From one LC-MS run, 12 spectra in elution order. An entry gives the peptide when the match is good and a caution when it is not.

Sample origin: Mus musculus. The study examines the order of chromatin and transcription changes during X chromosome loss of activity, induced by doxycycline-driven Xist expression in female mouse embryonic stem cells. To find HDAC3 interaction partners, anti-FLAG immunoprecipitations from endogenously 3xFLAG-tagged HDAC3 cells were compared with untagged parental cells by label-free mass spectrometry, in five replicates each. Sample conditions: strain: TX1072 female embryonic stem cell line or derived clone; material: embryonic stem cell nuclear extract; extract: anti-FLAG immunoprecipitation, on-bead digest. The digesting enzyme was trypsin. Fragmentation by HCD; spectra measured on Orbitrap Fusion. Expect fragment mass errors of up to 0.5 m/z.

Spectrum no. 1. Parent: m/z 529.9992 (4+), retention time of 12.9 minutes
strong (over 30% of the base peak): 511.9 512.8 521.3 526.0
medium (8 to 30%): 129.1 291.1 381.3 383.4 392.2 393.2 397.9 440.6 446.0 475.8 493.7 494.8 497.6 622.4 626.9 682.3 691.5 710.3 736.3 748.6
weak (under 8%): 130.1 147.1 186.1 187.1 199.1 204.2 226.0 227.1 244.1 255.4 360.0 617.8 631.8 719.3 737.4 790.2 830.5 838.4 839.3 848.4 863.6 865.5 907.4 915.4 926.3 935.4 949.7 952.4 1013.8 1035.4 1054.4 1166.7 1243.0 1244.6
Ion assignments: 129.1 y1-H2O; 147.1 y1; 186.1 y2-H2O; 187.1 y2-NH3; 204.2 y2; 226.0 b2-H2O; 227.1 b2-NH3; 244.1 b2; 291.1 y3; 381.3 b3; 392.2 y4; 393.2 y4 iso1; 521.3 y5; 617.8 b11-H2O(2+); 622.4 y6; 626.9 b11(2+); 682.3 a6 or b12-H2O(2+); 691.5 b12(2+); 710.3 b6; 719.3 y7-NH3; 736.3 y7; 748.6 b13(2+); 838.4 b7; 839.3 b7 iso1; 848.4 y8-NH3; 863.6 b15(2+); 865.5 y8; 935.4 b8; 952.4 y9
Best hit: SRHEAEKPETSENTETSGK (confidence 0.99)
Theoretical neutral mass: 2115.9669 Da | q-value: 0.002 | Protein: LIM domain and actin-binding protein 1 (Lima1, Q9ERG0) | Measured neutral mass: 2115.968 Da | Termini: one end was not made by the enzyme | Residues the ladder does not order: S1-R2, E4-E6, E9-T10

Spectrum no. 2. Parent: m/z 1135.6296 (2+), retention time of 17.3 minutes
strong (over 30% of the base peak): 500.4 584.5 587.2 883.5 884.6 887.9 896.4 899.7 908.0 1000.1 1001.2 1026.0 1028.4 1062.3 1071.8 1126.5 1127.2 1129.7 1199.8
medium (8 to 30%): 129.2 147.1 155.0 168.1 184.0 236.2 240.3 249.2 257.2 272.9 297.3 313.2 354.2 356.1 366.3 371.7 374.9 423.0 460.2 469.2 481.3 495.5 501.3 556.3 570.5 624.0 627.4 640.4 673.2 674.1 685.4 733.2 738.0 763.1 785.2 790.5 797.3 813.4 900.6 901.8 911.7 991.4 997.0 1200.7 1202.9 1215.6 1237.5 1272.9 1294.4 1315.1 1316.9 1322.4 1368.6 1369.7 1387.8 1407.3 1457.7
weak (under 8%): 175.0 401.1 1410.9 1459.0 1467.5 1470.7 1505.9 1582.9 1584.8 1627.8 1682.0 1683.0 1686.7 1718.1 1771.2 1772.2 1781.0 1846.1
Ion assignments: 129.2 y1-H2O; 147.1 y1; 257.2 y2-H2O; 500.4 y5; 501.3 y5 iso1; 556.3 a6; 584.5 b6; 587.2 y6; 685.4 b7; 813.4 b8; 883.5 y9; 884.6 y9 iso1; 1000.1 y21(2+); 1062.3 b23(2+) or y23-H2O(2+); 1126.5 parent-H2O(2+); 1199.8 y13; 1200.7 y13 iso1; 1369.7 y15 or b15-NH3; 1584.8 y17; 1781.0 y19-H2O
Best hit: KAASLLTQSGLASSAPAKSPGAQK with an M+1 precursor (confidence 0.75)
Measured neutral mass: 2269.245 Da (M+1 peak)

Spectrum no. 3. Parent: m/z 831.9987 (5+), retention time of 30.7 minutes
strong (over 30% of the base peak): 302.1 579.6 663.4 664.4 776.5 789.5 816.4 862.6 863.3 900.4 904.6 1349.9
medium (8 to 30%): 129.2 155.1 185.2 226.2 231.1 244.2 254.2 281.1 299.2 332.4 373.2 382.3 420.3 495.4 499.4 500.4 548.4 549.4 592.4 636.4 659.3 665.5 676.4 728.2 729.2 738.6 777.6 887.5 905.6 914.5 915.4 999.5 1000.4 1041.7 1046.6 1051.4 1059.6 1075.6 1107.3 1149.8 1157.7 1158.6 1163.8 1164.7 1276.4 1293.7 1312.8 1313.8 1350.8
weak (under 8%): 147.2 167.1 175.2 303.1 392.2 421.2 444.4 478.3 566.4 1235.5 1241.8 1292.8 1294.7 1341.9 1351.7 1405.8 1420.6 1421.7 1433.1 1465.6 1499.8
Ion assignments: 129.2 y1-H2O; 147.2 y1; 226.2 y2-H2O; 231.1 b2; 244.2 y2; 302.1 b3; 332.4 y7(2+); 373.2 b4; 420.3 y4-H2O; 478.3 y5-NH3; 495.4 y5; 548.4 y6-H2O; 549.4 y6-NH3; 566.4 y6; 579.6 y12(2+); 636.4 y13(2+); 663.4 y7; 664.4 y7 iso1; 776.5 y8; 887.5 y9-NH3; 900.4 b25(3+); 904.6 y9; 1041.7 b19(2+); 1051.4 b10 or b30(3+); 1157.7 y12; 1158.6 y12 iso1; 1241.8 y25(2+); 1293.7 b24(2+); 1349.9 b25(2+)
Best hit: DDAAPN(+0.98)LHSEARQHEHGTNQSSVCLPSNPGVQLPAGGHPK with an M+2 precursor (confidence 0.55) or DDAAPNLHSEARQHEHGTN(+0.98)QSSVCLPSNPGVQLPAGGHPK with an M+2 precursor (confidence 0.15) or DDAAPNLHSEARQ(+0.98)HEHGTNQSSVCLPSNPGVQLPAGGHPK with an M+2 precursor (confidence 0.10) or DDAAPNLHSEARQHEHGTNQSSVCLPSNPGVQLPAGGHPK with an M+3 precursor (confidence 0.05)
Protein: Protein cordon-bleu (Cobl, Q5NBX1) | Measured neutral mass: 4154.957 Da (M+2 peak)

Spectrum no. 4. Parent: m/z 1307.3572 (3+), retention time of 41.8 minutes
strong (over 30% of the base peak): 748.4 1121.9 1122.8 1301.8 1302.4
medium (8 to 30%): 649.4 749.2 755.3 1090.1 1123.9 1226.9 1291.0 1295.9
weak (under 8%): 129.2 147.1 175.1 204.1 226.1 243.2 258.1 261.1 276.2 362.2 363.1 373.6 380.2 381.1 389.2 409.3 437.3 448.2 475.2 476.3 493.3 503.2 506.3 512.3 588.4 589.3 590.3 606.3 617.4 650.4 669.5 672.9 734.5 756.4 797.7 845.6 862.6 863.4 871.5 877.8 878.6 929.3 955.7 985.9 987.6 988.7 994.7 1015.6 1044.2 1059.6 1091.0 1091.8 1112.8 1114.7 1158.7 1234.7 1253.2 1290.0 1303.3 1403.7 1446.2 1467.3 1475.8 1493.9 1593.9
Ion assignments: 129.2 y1-H2O; 226.1 b2-NH3; 363.1 b3-NH3; 380.2 b3; 381.1 b3 iso1; 389.2 y3; 475.2 b4-H2O; 476.3 b4-NH3; 493.3 b4; 606.3 b5; 649.4 y5; 650.4 y5 iso1; 734.5 b6; 845.6 b7-NH3; 862.6 b7; 863.4 b7 iso1; 987.6 y8; 988.7 y8 iso1; 994.7 b18(2+); 1015.6 y17-H2O(2+); 1226.9 y32(3+); 1234.7 y21-H2O(2+); 1467.3 b26(2+)
Best hit: QNHILKQPALGHPGQRPDKEPN(+0.98)LAYEPQLPYIEK (confidence 0.35) or QNHILKQPALGHPGQRPDKEPNLAYEPQLPYIEK with an M+1 precursor (confidence 0.15) or QNHILKQPALGHPGQ(+0.98)RPDKEPNLAYEPQLPYIEK (confidence 0.10) or QNHILKQ(+0.98)PALGHPGQRPDKEPNLAYEPQLPYIEK (confidence 0.05)
Measured neutral mass: 3919.050 Da

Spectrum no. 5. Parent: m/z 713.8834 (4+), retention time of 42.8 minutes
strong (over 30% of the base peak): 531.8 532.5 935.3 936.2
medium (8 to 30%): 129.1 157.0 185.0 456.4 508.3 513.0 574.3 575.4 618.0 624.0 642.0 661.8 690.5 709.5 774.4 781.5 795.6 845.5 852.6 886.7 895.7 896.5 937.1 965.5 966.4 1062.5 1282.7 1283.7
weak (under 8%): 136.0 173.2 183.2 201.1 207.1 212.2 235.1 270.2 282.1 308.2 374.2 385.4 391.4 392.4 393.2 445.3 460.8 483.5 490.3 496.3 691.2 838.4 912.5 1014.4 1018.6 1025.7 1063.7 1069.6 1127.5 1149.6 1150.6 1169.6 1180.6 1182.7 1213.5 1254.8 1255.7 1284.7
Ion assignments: 157.0 y1-H2O; 183.2 b2-NH3; 391.4 y7(2+); 483.5 y9(2+); 496.3 y4; 531.8 y10(2+); 575.4 y11(2+); 642.0 b11(2+); 690.5 b12(2+) or y19(3+); 709.5 parent-H2O(4+); 781.5 y7; 795.6 b14(2+); 886.7 b16-H2O(2+); 895.7 b16(2+); 912.5 b8; 935.3 b17-H2O(2+); 965.5 y9; 1062.5 y10; 1063.7 y10 iso1; 1149.6 y11; 1169.6 b10; 1282.7 b11; 1283.7 b11 iso1
Best hit: AKQDLRAEEQLPPLLSPPSPSTPHSR with an M+1 precursor (confidence 0.90)
Theoretical neutral mass: 2850.4988 Da | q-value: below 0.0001 | Measured neutral mass: 2851.504 Da (M+1 peak) | Residues the ladder does not order: A1-E8, E9-Q10, P12-L14, P18-S19, P20-T22, P23-R26

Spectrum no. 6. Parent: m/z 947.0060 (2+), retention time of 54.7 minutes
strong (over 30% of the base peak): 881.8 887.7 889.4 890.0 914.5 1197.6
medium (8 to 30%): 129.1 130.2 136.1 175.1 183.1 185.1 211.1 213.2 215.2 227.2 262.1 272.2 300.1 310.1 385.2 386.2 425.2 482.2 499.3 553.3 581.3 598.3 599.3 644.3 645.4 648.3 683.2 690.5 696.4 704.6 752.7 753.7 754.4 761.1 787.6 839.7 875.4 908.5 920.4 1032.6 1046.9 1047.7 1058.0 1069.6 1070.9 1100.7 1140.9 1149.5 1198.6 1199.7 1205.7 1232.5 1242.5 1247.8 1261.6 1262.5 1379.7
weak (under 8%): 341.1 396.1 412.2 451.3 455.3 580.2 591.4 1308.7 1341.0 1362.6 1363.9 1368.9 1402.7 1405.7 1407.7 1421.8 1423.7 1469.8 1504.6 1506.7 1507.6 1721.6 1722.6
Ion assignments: 215.2 y2; 272.2 y3; 455.3 a4; 580.2 b5-H2O; 581.3 b5-NH3 or y6-H2O; 598.3 b5; 599.3 y6; 696.4 y7; 704.6 b13(2+); 889.4 b17(2+); 1069.6 b10; 1197.6 b11; 1198.6 b11 iso1; 1407.7 b13; 1506.7 b14
Best hit: KEKPDSVDGLQPLVN(+0.98)GVP (confidence 0.98)
Theoretical neutral mass: 1891.9891 Da | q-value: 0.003 | Protein: Fragile X messenger ribonucleoprotein 1 (Fmr1, P35922) | Measured neutral mass: 1891.997 Da | Residues the ladder does not order: K1-D5, S6-L10

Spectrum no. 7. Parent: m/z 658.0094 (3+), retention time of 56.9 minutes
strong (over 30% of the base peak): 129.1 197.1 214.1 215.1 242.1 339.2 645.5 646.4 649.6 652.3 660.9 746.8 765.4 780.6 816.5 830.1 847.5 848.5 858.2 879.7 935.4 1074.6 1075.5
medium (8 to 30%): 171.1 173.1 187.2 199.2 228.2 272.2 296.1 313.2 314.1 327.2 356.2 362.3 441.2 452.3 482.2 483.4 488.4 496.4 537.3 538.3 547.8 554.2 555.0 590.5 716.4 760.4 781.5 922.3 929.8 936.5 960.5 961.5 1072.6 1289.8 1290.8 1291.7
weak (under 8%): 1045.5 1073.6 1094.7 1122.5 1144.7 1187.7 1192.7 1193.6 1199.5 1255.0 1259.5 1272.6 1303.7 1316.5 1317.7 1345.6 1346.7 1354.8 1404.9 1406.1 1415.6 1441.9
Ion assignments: 187.2 a2; 197.1 b2-H2O; 296.1 b3-H2O; 441.2 b12(3+); 537.3 y4; 538.3 y4 iso1; 547.8 b10(2+); 652.3 y5; 660.9 b12(2+); 716.4 y12(2+); 765.4 y6; 780.6 y13(2+); 830.1 y14(2+); 879.7 y15(2+); 929.8 y16(2+); 935.4 y8; 936.5 y8 iso1; 1072.6 y9; 1073.6 y9 iso1; 1094.7 b10; 1187.7 y10; 1316.5 y11
Best hit: LTVVKDEDHGILDQFSR (confidence 0.99)
Theoretical neutral mass: 1971.0062 Da | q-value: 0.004 | Protein: PALM2-AKAP2 fusion protein (Pakap, O54931) | Measured neutral mass: 1971.006 Da | Termini: one end was not made by the enzyme | Residues the ladder does not order: Q14-R17

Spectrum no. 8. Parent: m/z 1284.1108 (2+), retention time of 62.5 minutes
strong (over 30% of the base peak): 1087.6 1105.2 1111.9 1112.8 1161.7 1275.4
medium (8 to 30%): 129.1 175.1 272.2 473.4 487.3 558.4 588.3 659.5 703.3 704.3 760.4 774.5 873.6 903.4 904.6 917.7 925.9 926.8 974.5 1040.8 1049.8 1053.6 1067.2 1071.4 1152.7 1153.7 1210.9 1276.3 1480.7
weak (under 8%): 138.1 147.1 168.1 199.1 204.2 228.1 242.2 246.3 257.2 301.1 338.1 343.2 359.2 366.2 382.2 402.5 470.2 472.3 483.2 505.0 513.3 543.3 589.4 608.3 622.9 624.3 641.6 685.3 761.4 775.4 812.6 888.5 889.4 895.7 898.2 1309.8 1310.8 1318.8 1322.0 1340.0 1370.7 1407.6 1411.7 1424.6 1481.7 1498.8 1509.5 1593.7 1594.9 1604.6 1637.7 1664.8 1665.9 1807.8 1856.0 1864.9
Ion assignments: 129.1 y1-H2O; 147.1 y1; 228.1 y2-H2O; 246.3 y2; 257.2 b2; 359.2 y3; 473.4 b4; 487.3 y4; 558.4 y5; 588.3 b5; 589.4 b5 iso1; 641.6 y6-H2O; 659.5 y6; 685.3 b6-H2O; 703.3 b6; 704.3 b6 iso1; 760.4 y7; 761.4 y7 iso1; 774.5 b7; 775.4 b7 iso1; 873.6 y8; 888.5 y17-H2O(2+); 903.4 b8; 904.6 b8 iso1; 974.5 b9; 1087.6 b10; 1105.2 b21(2+); 1152.7 b22-H2O(2+); 1161.7 y11; 1275.4 parent-H2O(2+); 1480.7 y14; 1664.8 y16; 1807.8 b17; 1864.9 y18
Best hit: KKTDDDAEAICS(-18.01)M(+15.99)CNALTTAQIVK (confidence 0.80)
Measured neutral mass: 2566.207 Da

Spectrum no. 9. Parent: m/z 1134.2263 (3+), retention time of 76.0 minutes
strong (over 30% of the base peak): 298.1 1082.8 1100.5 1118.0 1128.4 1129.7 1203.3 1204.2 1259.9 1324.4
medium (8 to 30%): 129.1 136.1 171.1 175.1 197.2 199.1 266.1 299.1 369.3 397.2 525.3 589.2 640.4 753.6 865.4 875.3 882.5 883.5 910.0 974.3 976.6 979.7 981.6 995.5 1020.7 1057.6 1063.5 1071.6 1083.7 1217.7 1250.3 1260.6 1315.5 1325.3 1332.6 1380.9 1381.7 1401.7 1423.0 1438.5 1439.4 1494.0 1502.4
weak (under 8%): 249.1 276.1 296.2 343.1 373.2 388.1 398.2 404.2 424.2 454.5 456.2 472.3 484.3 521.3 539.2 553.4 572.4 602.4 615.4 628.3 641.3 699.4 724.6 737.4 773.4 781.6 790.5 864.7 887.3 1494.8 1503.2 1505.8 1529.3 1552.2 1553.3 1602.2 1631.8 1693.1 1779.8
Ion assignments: 171.1 a2; 175.1 y1; 199.1 b2; 298.1 b3; 397.2 b4; 398.2 b4 iso1; 525.3 b5; 602.4 y9(2+); 640.4 b6; 641.3 b6 iso1; 724.6 y11(2+); 753.6 b7; 773.4 y6-NH3; 790.5 y6; 865.4 b8-NH3 or y15-H2O(2+); 882.5 b8; 910.0 y16(2+); 974.3 y17(2+); 995.5 b9; 1082.8 y19(2+); 1100.5 y30(3+); 1203.3 y22(2+); 1259.9 y23(2+); 1324.4 y24(2+); 1380.9 y25(2+); 1438.5 y26(2+); 1502.4 y27(2+); 1552.2 y28(2+)
Best hit: TPVVQDLELGALSEEAAGGDEDREKEILMER with an M+1 precursor (confidence 0.98)
Theoretical neutral mass: 3398.6511 Da | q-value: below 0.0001 | Protein: Unconventional myosin-IXb (Myo9b, Q9QY06) | Measured neutral mass: 3399.657 Da (M+1 peak) | Residues the ladder does not order: G10-L12, S13-E14, A16-D20, E21-D22, R23-K25, E26-E30

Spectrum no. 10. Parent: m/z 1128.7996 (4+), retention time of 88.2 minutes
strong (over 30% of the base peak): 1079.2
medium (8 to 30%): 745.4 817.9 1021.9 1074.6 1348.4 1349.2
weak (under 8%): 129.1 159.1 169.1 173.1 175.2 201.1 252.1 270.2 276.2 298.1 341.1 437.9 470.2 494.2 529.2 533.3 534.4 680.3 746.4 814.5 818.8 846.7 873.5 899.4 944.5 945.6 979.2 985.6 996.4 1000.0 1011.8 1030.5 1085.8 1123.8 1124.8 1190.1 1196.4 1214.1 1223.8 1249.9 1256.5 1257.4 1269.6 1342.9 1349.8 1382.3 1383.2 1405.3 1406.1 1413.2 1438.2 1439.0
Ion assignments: 159.1 immonium W; 173.1 a2; 201.1 b2; 270.2 a3; 276.2 y2; 298.1 b3; 470.2 b5; 533.3 y4; 745.4 y6; 746.4 y6 iso1; 817.9 y13-H2O(2+); 873.5 y7; 944.5 y8; 945.6 y8 iso1; 1079.2 y17(2+); 1348.4 y34(3+)
Best hit: AEPATPAEAAQSDRHSLLEHSREFLDFFWDIAKPDQETR with an M+1 precursor (confidence 0.90)
Theoretical neutral mass: 4510.1578 Da | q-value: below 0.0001 | Protein: Myb-binding protein 1A (Mybbp1a, Q7TPV4) | Measured neutral mass: 4511.169 Da (M+1 peak) | Residues the ladder does not order: A1-E2, A4-T5, P6-R22, E23-I31, P34-D35, Q36-E37, T38-R39

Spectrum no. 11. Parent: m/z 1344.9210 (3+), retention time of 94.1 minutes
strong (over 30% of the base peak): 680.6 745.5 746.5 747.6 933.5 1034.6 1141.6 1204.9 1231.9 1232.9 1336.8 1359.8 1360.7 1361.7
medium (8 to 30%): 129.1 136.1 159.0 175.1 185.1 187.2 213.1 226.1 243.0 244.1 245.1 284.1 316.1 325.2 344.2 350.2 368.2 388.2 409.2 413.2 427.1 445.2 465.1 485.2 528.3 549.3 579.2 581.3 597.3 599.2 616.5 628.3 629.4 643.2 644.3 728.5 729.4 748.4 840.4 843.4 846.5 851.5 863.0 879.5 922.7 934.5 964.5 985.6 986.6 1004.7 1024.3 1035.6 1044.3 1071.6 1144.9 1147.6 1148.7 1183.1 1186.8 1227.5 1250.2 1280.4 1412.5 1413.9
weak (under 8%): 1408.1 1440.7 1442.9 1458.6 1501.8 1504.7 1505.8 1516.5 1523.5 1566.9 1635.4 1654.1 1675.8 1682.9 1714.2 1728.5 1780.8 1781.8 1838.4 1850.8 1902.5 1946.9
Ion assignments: 136.1 immonium Y; 159.0 immonium W; 175.1 y1; 243.0 b2; 244.1 y2-H2O; 388.2 b3-H2O; 445.2 y4-NH3; 549.3 y5; 680.6 y13(2+); 728.5 y7-NH3; 745.5 y7; 746.5 y7 iso1; 846.5 y8; 933.5 y9; 934.5 y9 iso1; 986.6 y18-H2O(2+); 1034.6 y10; 1035.6 y10 iso1; 1044.3 y19(2+); 1147.6 y11; 1336.8 b23(2+); 1359.8 y13; 1360.7 y13 iso1; 1442.9 b25(2+)
Best hit: ELYESNGGDRDEDVFCDPADEWEPDITSTPVSSLSR with an M+2 precursor (confidence 0.70) or ELYESN(+0.98)GGDRDEDVFCDPADEWEPDITSTPVSSLSR with an M+1 precursor (confidence 0.15)
Protein: Kinesin-like protein KIF14 (Kif14, L0N7N1) | Measured neutral mass: 4031.741 Da (M+2 peak)

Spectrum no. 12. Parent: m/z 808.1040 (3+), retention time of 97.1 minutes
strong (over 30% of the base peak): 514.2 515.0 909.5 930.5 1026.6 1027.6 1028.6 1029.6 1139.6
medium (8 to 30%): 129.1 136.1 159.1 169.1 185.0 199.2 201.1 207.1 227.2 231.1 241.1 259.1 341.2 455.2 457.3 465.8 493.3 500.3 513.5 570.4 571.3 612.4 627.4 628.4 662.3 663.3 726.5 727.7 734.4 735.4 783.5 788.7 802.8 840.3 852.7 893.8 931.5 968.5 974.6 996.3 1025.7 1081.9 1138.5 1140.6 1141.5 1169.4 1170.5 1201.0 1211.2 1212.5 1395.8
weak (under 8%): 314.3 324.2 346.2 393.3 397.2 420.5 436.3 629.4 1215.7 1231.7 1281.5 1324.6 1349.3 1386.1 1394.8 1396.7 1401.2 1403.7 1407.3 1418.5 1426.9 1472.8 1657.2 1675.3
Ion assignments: 465.8 y10(2+); 493.3 b6; 514.2 y11(2+) or b11(2+); 570.4 b12(2+); 662.3 b14(2+); 734.4 y8; 930.5 y10; 1026.6 b11; 1027.6 y11; 1028.6 y11 iso1; 1139.6 b12; 1140.6 b12 iso1; 1394.8 b15; 1395.8 y15; 1396.7 y15 iso1
Best hit: GPPPGSPEPPILLAAPPVASACLGGR with an M+1 precursor (confidence 0.90)
Theoretical neutral mass: 2420.2886 Da | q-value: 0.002 | Protein: Microtubule cross-linking factor 1 (Mtcl1, Q3UHU5) | Measured neutral mass: 2421.290 Da (M+1 peak) | Residues the ladder does not order: G1-S6, P7-I11, L13-A14, P17-V18, A19-R26